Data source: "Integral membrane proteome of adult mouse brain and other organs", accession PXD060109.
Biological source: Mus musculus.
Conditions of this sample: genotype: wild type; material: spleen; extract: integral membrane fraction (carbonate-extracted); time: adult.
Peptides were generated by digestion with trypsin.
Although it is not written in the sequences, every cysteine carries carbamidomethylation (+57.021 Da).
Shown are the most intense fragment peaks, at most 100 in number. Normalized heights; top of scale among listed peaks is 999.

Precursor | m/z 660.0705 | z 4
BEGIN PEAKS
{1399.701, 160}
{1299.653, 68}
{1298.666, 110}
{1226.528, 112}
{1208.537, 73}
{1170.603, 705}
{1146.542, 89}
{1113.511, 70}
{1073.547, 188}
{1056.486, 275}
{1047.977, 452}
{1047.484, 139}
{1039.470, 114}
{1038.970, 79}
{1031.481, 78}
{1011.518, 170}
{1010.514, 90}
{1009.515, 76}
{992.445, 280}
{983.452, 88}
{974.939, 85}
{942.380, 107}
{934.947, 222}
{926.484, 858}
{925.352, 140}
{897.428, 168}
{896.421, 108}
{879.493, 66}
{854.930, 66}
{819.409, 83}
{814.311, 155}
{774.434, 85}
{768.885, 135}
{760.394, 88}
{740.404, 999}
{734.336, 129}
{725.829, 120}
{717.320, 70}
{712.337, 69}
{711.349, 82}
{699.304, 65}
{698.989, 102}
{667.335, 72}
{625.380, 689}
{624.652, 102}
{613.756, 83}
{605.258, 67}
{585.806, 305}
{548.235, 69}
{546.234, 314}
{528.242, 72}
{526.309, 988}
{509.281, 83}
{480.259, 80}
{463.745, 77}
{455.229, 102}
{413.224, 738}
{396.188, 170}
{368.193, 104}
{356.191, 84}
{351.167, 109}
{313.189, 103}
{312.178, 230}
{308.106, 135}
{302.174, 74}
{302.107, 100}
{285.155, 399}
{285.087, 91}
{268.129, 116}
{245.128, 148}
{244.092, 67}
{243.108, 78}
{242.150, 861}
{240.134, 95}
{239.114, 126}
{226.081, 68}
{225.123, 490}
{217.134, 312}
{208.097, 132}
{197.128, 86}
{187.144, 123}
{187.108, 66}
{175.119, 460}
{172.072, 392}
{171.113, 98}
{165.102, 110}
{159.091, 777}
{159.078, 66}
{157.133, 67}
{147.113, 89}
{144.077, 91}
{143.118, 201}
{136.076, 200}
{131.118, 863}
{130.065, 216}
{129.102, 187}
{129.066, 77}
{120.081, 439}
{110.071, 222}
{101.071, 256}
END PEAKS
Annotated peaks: y1+ +R = 175.119 | y2+ +H = 312.178 | y3+ +T = 413.224 | y4+ +L = 526.309 | y5+ +V = 625.380 | y5++ = 313.189 | y6+ +D = 740.404 | y7+ +W = 926.484 | y7++ = 463.745 | y8+ +F = 1073.547 | y9+ +P = 1170.603 | y9++ = 585.806 | y10+ +Q = 1298.666 | y11+ +T = 1399.701 | y12++ +H = 768.885 | y13++ +T = 819.409 | y14++ +A = 854.930 | y15++ +C = 934.947 | y16++ +D = 992.445 | b2+ +LQ = 242.150 | b3+ +N = 356.191 | b13++ = 734.336 | b18++ = 1056.486 | y7-NH3++ = 455.229 | y16-H2O++ = 983.452 | b2-NH3+ = 225.123 | b4-NH3+ = 396.188 | b13-NH3++ = 725.829 | b18-H2O++ = 1047.484 | b18-NH3++ = 1047.977 | internal GL-CO = 143.118 | internal NG-CO = 144.077 | internal GL = 171.113 | internal NG = 172.072 | internal PF-CO = 217.134 | internal TH = 239.114 | internal QN = 243.108 | internal QD = 244.092 | internal PF = 245.128 | internal NGL = 285.155 | internal PFWD = 546.234 | immonium Q = 101.071 | immonium H = 110.071 | immonium F = 120.081 | immonium W = 159.091
Proposed peptides:
- LQNGLQDCATHTQPFWDVLTHR (prob. 99%)
PTMs: only the fixed ones
Calculated mass: 2636.2554 Da
Error: -1.0 ppm
Intensity explained: 70%
Bonds covered: 18 of 21
Protein: H2-M beta 2 (H2-DMb2, Q31099)
Measured neutral mass: 2636.253 Da